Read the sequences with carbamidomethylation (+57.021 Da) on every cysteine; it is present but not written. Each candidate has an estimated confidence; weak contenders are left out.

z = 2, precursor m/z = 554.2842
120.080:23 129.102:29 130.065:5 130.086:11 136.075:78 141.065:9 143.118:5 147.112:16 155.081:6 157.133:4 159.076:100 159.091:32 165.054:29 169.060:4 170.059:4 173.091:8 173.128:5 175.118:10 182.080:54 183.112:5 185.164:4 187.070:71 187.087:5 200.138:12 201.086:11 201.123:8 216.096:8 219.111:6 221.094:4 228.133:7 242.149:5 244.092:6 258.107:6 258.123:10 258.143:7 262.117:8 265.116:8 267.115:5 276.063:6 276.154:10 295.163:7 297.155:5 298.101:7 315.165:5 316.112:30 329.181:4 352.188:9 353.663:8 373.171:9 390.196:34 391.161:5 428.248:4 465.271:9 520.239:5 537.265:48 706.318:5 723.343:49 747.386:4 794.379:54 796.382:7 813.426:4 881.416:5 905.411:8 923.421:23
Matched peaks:
m/z 182.08: y1 +Y
m/z 295.16: y2 +I
m/z 201.12: b2 +VT
m/z 315.17: b3 +N
m/z 428.25: b4 +L
m/z 183.11: b2-H2O
m/z 297.16: b3-H2O
m/z 796.38: b8-NH3
m/z 173.13: a2
m/z 136.08: imm(Y)
Best match: VTNLQEGAIY
Estimated confidence: likely

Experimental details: Species of origin: Mus musculus. The sample: strain: C57BL/6J; material: quadriceps muscle; extract: multiplexed kinase inhibitor bead enrichment. The digest was prepared with trypsin. Fragment spectra were generated by HCD and measured on Q Exactive HF.